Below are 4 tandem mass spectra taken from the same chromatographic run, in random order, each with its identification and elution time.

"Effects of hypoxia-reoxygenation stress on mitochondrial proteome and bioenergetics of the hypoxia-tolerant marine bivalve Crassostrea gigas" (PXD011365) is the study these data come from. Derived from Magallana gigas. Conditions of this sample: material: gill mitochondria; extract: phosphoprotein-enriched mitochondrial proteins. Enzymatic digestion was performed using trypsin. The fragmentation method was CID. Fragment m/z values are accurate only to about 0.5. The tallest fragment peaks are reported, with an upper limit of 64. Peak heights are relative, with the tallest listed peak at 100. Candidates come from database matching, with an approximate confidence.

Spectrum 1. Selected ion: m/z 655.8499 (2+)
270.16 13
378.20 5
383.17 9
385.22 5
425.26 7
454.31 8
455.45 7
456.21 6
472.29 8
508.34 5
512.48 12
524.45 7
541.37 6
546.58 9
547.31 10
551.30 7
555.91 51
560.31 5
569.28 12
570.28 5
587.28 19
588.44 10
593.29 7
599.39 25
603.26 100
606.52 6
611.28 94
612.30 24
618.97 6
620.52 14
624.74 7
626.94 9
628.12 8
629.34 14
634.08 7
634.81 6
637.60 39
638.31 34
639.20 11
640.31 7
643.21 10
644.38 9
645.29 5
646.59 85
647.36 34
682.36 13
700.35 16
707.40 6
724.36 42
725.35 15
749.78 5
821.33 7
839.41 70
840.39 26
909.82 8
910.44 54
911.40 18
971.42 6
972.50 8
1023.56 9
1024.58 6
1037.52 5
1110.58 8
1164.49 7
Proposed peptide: LSSLADLPETHK
Confidence: 0.99
Assigned peaks:
* 385.22 = y3
* 611.28 = y5
* 724.36 = y6
* 839.41 = y7
* 910.44 = y8
* 1023.56 = y9
* 512.48 = y9++
* 1110.58 = y10
* 555.91 = y10++
* 599.39 = y11++
* 472.29 = b5
* 587.28 = b6
* 700.35 = b7
* 1164.49 = b11
* 593.29 = y5-H2O
* 707.40 = y6-NH3
* 821.33 = y7-H2O
* 270.16 = b3-H2O
* 383.17 = b4-H2O
* 454.31 = b5-H2O
* 569.28 = b6-H2O
* 682.36 = b7-H2O
* 646.59 = precursor-H2O++
* 612.30 = y5 iso1
* 725.35 = y6 iso1
* 840.39 = y7 iso1
* 911.40 = y8 iso1
* 1024.58 = y9 iso1
Retention time: 57.9 min

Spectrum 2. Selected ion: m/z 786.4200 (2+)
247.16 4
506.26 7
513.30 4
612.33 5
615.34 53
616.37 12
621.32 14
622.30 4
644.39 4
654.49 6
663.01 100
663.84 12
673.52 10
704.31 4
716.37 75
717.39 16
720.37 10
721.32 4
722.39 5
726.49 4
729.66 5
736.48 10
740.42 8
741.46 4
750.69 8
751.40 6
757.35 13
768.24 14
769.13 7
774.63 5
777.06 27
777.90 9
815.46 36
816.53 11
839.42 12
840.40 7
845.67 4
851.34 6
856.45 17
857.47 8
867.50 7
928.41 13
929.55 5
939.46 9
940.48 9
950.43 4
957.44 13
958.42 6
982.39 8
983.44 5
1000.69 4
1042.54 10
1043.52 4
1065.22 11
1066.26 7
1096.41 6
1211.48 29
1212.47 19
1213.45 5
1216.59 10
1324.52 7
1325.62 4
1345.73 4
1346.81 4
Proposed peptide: ILEC[Propionamide]NLVTPEELK
Confidence: 0.90
Assigned peaks:
* 615.34 = y5
* 716.37 = y6
* 815.46 = y7
* 928.41 = y8
* 1042.54 = y9
* 1216.59 = y10
* 1345.73 = y11
* 673.52 = y11++
* 644.39 = b5
* 757.35 = b6
* 856.45 = b7
* 957.44 = b8
* 740.42 = b6-NH3
* 839.42 = b7-NH3
* 939.46 = b8-H2O
* 616.37 = y5 iso1
* 717.39 = y6 iso1
* 741.46 = b6-NH3 iso1
* 816.53 = y7 iso1
* 840.40 = b7-NH3 iso1
* 857.47 = b7 iso1
* 958.42 = b8 iso1
* 1043.52 = y9 iso1
* 1346.81 = y11 iso1
Retention time: 93.3 min

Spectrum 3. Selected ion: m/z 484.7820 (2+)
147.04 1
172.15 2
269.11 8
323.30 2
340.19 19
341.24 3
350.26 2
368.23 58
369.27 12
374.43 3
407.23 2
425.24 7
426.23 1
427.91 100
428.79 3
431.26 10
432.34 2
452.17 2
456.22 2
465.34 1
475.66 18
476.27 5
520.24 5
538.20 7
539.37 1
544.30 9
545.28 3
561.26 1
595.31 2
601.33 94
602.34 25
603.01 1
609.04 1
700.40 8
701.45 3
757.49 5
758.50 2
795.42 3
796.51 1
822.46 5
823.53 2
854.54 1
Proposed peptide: GGPGVGLGGGLK
Confidence: 0.99
Assigned peaks:
* 374.43 = y4
* 431.26 = y5
* 544.30 = y6
* 601.33 = y7
* 700.40 = y8
* 757.49 = y9
* 427.91 = y10++
* 456.22 = y11++
* 269.11 = b4
* 368.23 = b5
* 425.24 = b6
* 538.20 = b7
* 595.31 = b8
* 822.46 = b11
* 350.26 = b5-H2O
* 407.23 = b6-H2O
* 520.24 = b7-H2O
* 340.19 = a5
* 475.66 = precursor-H2O++
* 369.27 = b5 iso1
* 426.23 = b6 iso1
* 432.34 = y5 iso1
* 539.37 = b7 iso1
* 545.28 = y6 iso1
* 602.34 = y7 iso1
* 701.45 = y8 iso1
* 758.50 = y9 iso1
* 823.53 = b11 iso1
Retention time: 46.4 min

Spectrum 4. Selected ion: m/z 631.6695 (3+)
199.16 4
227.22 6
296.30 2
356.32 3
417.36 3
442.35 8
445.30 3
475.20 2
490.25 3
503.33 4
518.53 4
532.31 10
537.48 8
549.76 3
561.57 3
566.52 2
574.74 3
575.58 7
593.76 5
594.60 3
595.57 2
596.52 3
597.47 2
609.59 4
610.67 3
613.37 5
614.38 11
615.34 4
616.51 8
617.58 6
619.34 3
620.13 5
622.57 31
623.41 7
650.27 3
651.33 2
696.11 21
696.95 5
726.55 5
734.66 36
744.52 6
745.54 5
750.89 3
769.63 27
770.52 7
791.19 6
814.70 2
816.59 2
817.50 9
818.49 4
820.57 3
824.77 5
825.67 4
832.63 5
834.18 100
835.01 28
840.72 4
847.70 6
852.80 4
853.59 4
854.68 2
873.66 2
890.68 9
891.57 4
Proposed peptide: ILEFFGLKAEEC[Propionamide]PAVR
Confidence: 0.90
Assigned peaks:
* 442.35 = y4
* 616.51 = y5
* 622.57 = y11++
* 696.11 = y12++
* 769.63 = y13++
* 834.18 = y14++
* 890.68 = y15++
* 227.22 = b2
* 356.32 = b3
* 503.33 = b4
* 650.27 = b5
* 820.57 = b7
Retention time: 117.1 min